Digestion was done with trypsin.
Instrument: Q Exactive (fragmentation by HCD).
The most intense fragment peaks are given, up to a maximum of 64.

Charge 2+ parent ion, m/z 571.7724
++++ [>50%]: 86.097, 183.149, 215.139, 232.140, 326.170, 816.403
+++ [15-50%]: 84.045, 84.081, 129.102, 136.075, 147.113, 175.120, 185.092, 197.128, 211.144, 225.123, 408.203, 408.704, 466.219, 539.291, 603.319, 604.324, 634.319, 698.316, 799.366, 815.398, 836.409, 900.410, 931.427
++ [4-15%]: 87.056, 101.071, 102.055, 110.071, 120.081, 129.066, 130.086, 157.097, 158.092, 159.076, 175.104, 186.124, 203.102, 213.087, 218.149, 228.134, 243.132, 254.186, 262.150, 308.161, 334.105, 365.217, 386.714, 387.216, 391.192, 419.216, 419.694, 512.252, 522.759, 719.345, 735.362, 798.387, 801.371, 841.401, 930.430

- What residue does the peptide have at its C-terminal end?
  K, lysine.

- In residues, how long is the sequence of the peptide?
  Residues: 10.

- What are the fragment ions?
  147.11 → y1 +K
218.15 → y2 +A
365.22 → y3 +F
512.25 → y4 +M[+15.9949]
698.32 → y6 +GE
799.37 → y7 +T
900.41 → y8 +T
243.13 → b2 +EI
129.10 → y1-H2O
130.09 → y1-NH3
634.32 → y6-CH4SO
735.36 → y7-CH4SO
836.41 → y8-CH4SO
225.12 → b2-H2O
326.17 → b3-H2O
102.06 → a1
215.14 → a2
334.11 → GEM[+15.9949] internal
84.05 → imm E-H2O
84.08 → imm K-NH3
86.10 → imm L/I
120.08 → imm F

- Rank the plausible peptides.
  EITTGEM[+15.9949]FAK [0.99]